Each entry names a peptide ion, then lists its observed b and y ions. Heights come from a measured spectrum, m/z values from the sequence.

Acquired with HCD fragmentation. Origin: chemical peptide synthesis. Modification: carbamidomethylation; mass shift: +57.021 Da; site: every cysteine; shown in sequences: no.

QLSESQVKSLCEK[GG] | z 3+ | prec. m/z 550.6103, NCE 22
mz[242.150]=13 "b2"|mz[261.156]=26 "y1"|mz[275.618]=2 "y3^2+"|mz[390.198]=7 "y2"|mz[439.724]=14 "y6^2+"
mz[458.225]=4 "b4"|mz[489.258]=11 "y7^2+"|mz[494.259]=2 "b9^2+"|mz[550.801]=42 "b10^2+"|mz[553.287]=10 "y8^2+"
mz[596.803]=57 "y9^2+"|mz[661.324]=27 "y10^2+"|mz[663.313]=3 "y4"|mz[695.338]=10 "b12^2+"|mz[704.840]=100 "y11^2+"
mz[750.345]=13 "y5"|mz[761.383]=7 "y12^2+"|mz[878.440]=6 "y6"

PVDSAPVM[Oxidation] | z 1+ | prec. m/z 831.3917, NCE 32
mz[166.053]=23 "y1"|mz[197.128]=26 "b2"|mz[265.122]=10 "y2"|mz[312.155]=24 "b3"|mz[362.174]=100 "y3"
mz[399.187]=10 "b4"|mz[433.212]=10 "y4"|mz[470.225]=13 "b5"|mz[567.277]=5 "b6"|mz[666.346]=4 "b7"

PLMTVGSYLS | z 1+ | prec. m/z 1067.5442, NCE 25
mz[211.144]=27 "b2"|mz[342.185]=42 "b3"|mz[443.232]=83 "b4"|mz[526.251]=5 "y5"|mz[542.301]=67 "b5"
mz[599.322]=30 "b6"|mz[625.319]=24 "y6"|mz[686.354]=45 "b7"|mz[726.367]=23 "y7"|mz[849.417]=71 "b8"
mz[857.407]=10 "y8"|mz[962.502]=100 "b9"

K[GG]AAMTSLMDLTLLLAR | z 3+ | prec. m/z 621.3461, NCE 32
mz[175.119]=12 "y1"|mz[246.156]=20 "y2"|mz[314.182]=5 "b2"|mz[343.732]=1 "y6^2+"|mz[359.240]=38 "y3"
mz[385.219]=9 "b3"|mz[409.215]=4 "b7^2+"|mz[472.324]=63 "y4"|mz[474.736]=2 "b8^2+"|mz[516.260]=11 "b4"
mz[532.249]=11 "b9^2+"|mz[585.408]=64 "y5"|mz[588.791]=2 "b10^2+"|mz[617.308]=12 "b5"|mz[639.315]=9 "b11^2+"
mz[686.456]=100 "y6"|mz[704.340]=40 "b6"|mz[799.540]=25 "y7"|mz[817.424]=58 "b7"|mz[914.567]=63 "y8"
mz[948.464]=10 "b8"|mz[1045.607]=21 "y9"|mz[1063.491]=32 "b9"|mz[1176.575]=4 "b10"|mz[1277.623]=2 "b11"

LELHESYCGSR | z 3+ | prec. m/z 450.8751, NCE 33
mz[175.119]=19 "y1"|mz[240.105]=8 "y4^2+"|mz[243.134]=18 "b2"|mz[247.142]=1 "b4^2+"|mz[262.151]=8 "y2"
mz[311.663]=2 "b5^2+"|mz[319.172]=71 "y3"|mz[321.637]=1 "y5^2+"|mz[355.179]=2 "b6^2+"|mz[479.203]=80 "y4"
mz[493.277]=7 "b4"|mz[498.204]=100 "y8^2+"|mz[554.746]=17 "y9^2+"|mz[619.267]=13 "y10^2+"|mz[622.320]=7 "b5"
mz[642.266]=21 "y5"|mz[709.352]=13 "b6"|mz[729.298]=60 "y6"|mz[858.341]=77 "y7"|mz[872.415]=2 "b7"
mz[995.400]=10 "y8"

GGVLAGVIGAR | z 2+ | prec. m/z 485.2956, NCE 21
mz[175.119]=4 "y1"|mz[214.119]=34 "b3"|mz[246.156]=3 "y2"|mz[303.178]=17 "y3"|mz[327.203]=22 "b4"
mz[378.740]=15 "y8^2+"|mz[398.240]=34 "b5"|mz[416.262]=26 "y4"|mz[428.274]=3 "y9^2+"|mz[455.261]=6 "b6"
mz[515.330]=11 "y5"|mz[554.330]=11 "b7"|mz[572.352]=100 "y6"|mz[643.389]=74 "y7"|mz[667.414]=6 "b8"
mz[724.435]=1 "b9"|mz[756.473]=22 "y8"

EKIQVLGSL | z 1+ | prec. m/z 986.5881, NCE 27
mz[258.145]=19 "b2"|mz[371.229]=32 "b3"|mz[389.239]=12 "y4"|mz[499.287]=41 "b4"|mz[598.356]=100 "b5"
mz[616.366]=29 "y6"|mz[711.440]=88 "b6"|mz[729.451]=7 "y7"|mz[768.461]=32 "b7"|mz[855.493]=48 "b8"
mz[857.545]=7 "y8"